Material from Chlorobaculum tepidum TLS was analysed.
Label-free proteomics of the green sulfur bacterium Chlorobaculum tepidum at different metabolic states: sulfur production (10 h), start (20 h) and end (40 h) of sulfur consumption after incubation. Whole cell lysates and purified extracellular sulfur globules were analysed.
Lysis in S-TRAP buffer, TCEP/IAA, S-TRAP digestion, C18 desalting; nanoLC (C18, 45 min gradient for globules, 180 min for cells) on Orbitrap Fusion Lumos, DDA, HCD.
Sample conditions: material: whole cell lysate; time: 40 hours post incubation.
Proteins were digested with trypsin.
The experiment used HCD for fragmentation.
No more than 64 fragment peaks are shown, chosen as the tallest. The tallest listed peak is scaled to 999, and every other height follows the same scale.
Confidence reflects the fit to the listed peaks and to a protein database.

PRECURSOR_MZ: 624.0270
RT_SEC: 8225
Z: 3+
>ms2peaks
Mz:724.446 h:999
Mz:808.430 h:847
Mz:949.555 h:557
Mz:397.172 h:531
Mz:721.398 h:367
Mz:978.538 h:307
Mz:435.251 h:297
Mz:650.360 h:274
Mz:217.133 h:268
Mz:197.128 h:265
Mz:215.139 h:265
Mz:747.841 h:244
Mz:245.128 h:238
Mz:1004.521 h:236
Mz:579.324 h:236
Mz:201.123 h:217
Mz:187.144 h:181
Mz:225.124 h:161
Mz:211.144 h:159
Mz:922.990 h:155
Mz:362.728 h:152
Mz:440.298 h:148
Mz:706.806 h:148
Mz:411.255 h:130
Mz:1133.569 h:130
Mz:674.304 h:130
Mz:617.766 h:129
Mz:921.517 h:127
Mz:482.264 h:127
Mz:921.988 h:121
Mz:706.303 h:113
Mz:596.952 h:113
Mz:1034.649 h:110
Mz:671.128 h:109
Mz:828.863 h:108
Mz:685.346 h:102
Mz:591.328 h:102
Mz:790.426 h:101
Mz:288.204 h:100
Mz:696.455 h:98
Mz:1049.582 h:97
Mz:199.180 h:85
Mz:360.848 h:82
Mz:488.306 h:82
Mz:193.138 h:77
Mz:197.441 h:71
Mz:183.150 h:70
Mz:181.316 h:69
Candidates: {"RVAIIGGGPAGLSAAYQLR": "99%"}
Precursor error: +0.4 ppm
Explained intensity: 48%
Bonds covered: 10 of 18
Neutral mass: 1869.059 Da
Fragment assignments:
  288.204 y2
  579.324 y4
  650.360 y5
  721.398 y6
  808.430 y7
  921.517 y8
  978.538 y9
  1049.582 y10
  440.298 b4
  724.446 b8
  362.728 b8++
  411.255 b9++
  949.555 b11
  790.426 y7-H2O
  696.455 a8
  201.123 internal LS